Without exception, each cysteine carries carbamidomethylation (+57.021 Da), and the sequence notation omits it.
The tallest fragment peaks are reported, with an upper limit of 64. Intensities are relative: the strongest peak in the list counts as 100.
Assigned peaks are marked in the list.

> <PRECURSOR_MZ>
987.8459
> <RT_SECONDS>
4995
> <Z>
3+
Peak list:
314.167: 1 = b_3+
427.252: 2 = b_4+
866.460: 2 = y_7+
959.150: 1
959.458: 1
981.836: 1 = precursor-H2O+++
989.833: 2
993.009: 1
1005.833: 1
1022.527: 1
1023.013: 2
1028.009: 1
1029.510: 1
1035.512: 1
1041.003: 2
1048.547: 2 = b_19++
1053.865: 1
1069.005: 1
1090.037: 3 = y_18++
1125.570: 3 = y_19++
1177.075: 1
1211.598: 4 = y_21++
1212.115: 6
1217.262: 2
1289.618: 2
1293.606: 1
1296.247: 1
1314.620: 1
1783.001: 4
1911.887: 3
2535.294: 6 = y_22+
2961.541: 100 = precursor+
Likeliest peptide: IAEILATADDEIQKVDEQITLTEQFK, probability 0.60
Precursor neutral mass: 2960.516 Da

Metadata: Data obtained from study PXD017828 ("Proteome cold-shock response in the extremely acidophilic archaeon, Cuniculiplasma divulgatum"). The sample material stems from Cuniculiplasma divulgatum. Conditions of this sample: strain: S5 (JCM 30642T); material: cells; medium: modified DSMZ medium 88. Cleavage enzyme: trypsin.